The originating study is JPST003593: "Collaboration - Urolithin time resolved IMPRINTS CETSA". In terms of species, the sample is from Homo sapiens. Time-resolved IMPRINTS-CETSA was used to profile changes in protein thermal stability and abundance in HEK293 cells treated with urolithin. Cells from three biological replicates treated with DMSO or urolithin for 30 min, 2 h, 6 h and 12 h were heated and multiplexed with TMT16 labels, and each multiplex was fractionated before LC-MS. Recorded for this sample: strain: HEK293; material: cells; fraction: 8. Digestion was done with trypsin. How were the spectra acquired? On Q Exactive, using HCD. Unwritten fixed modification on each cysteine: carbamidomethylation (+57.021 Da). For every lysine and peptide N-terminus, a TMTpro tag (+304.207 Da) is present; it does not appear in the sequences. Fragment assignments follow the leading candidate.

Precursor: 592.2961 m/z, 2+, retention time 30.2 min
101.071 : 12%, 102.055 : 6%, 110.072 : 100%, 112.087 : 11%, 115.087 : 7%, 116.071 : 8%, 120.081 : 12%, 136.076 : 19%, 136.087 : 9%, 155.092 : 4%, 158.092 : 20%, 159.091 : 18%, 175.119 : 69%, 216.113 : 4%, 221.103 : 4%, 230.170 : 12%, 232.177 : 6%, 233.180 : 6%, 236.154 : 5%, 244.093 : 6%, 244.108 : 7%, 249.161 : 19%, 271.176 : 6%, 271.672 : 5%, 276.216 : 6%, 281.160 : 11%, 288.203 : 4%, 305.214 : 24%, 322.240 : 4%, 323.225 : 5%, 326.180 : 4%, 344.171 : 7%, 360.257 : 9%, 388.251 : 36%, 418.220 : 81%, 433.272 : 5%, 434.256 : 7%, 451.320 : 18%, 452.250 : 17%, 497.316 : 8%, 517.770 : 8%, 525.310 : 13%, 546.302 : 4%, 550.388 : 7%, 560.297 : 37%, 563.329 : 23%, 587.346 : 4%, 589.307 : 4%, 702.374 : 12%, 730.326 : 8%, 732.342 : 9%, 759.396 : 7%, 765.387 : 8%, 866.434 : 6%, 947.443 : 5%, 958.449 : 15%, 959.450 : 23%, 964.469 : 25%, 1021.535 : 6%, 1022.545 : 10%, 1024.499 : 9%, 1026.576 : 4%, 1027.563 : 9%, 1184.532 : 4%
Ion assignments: y3 (418.220) | y1 (175.119) | p-CH4SO^2 (560.297) | cleaved tag (305.214) | y1-NH3 (158.092) | Imm-W (159.091) | b1 (452.250) | b4-CH4SO (702.374) | Imm-Q (101.071) | Imm-R-NH3 (112.087) | y6 (732.342) | y2-NH3 (344.171) | b5-CH4SO (759.396) | b3-CH4SO (587.346)
Candidate sequences: {"M(ox)AQDGWR": "85%"}
Modifications: oxidation on M1
Formula: C44[13C]7H79N13[15N]2O15S
Monoisotopic mass: 1182.5776 Da
Explained intensity: 37%
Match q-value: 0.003
Order taken from the database: A2-D4, G5-W6